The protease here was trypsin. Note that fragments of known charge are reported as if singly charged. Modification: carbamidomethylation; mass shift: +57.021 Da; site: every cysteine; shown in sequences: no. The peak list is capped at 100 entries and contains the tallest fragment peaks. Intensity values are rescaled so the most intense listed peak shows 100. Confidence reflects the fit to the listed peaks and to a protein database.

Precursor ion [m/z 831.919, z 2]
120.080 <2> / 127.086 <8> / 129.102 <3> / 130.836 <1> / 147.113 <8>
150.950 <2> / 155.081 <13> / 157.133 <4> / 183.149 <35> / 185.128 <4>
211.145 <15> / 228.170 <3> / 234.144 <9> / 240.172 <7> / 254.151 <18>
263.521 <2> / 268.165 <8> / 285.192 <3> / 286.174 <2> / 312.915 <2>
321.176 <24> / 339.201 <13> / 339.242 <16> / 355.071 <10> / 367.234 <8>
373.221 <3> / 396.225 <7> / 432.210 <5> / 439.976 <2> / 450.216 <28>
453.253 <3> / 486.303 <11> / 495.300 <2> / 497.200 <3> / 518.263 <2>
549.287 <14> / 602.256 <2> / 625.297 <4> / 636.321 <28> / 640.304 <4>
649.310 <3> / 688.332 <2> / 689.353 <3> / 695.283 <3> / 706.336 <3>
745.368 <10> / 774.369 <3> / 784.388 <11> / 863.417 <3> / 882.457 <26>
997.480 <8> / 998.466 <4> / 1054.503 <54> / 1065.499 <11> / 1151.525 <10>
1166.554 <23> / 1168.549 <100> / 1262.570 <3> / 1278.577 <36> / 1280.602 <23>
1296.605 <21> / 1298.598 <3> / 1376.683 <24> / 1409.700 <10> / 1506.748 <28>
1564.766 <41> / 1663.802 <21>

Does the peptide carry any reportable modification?
No reportable modification.

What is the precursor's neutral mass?
Take the m/z, subtract 1.00728, multiply what remains by 2, and you get 1661.823 Da.

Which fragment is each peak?
147.113 [y1+], 234.144 [y2+], 321.176 [y3+], 450.216 [y4+], 549.287 [y5+], 636.321 [y6+], 882.457 [y8+], 997.480 [y9+], 1054.503 [y10+], 1168.549 [y11+], 1296.605 [y12+], 1409.700 [y13+], 1506.748 [y14+], 254.151 [b3+], 367.234 [b4+], 495.300 [b5+], 432.210 [y4-H2O+], 1151.525 [y11-NH3+], 640.304 [y12-NH3++], 745.368 [y14-NH3++], 863.417 [b9-NH3+], 129.102 [a2+], 127.086 [int. GP-CO], 155.081 [int. GP], 183.149 [int. PL-CO], 211.145 [int. PL], 268.165 [int. GPL], 339.201 [int. PLQ], 396.225 [int. GPLQ], 625.297 [int. PLQNGD], 120.080 [imm. F]

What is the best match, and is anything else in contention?
VGPLQNGDVFSVESSK, confident

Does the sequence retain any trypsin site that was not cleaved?
Missed sites: 0.

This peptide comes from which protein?
Uncharacterized protein LOC113505954 (LOC113505954, A0A7E5WWU7, Trichoplusia ni), residues 202 to 217.

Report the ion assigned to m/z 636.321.
m/z 636.321 is identified as y6+, representing the last 6 residues (SVESSK), charge 1+.